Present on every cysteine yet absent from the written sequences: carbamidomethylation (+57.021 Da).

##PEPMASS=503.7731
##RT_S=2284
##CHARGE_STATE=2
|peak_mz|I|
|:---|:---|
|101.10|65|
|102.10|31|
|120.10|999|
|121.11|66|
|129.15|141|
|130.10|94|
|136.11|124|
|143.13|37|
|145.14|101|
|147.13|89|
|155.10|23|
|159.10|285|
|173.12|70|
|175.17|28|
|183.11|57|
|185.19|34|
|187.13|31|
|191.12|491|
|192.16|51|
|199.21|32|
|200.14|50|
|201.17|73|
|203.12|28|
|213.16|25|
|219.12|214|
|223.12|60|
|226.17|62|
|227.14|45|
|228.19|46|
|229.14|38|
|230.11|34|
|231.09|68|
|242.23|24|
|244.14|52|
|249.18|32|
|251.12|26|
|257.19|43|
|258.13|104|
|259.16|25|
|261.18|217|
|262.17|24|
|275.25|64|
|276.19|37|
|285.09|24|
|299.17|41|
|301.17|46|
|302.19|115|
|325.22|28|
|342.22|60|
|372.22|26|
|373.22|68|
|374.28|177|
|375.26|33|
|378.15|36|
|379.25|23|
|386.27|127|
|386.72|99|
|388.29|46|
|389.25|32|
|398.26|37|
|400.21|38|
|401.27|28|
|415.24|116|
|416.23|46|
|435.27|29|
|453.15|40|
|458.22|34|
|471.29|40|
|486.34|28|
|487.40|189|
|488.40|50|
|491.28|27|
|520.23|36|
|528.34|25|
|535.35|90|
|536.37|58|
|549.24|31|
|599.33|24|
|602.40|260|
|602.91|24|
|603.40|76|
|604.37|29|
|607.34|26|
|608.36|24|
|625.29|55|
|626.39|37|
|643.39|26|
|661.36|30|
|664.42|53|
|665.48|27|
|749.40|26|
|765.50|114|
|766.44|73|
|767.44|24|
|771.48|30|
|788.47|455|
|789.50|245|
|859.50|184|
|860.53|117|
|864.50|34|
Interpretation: FAWDILNK
Conf.: 99%
Lower-ranked matches: none
Modifications: none | Mass error: +3.3 ppm | Share of listed intensity explained: 39% | Bonds covered: 7 of 7 | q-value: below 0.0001 | Source protein: Roadblock/LC7 family protein (Nmar_0370, A9A567) | Position in protein: 112-119 | Species: Nitrosopumilus maritimus | Neutral mass: 1005.532 Da | Stretches of unproven order: none
Annotated peaks: 129.15 y1-H2O; 147.13 y1; 159.10 imm(W); 191.12 a2; 201.17 b2-H2O; 219.12 b2; 261.18 y2; 374.28 y3; 375.26 y3 isotope; 487.40 y4; 488.40 y4 isotope; 520.23 b4; 602.40 y5; 771.48 y6-NH3; 788.47 y6; 789.50 y6 isotope; 859.50 y7

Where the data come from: The analysed material came from Nitrosopumilus maritimus SCM1. Conditions of this sample: strain: SCM1; material: whole cells; medium: trace metal clean medium with 1 mM ammonia. The digestion used trypsin. These spectra were measured on Orbitrap Fusion. Fragment tolerance: 0.5 m/z.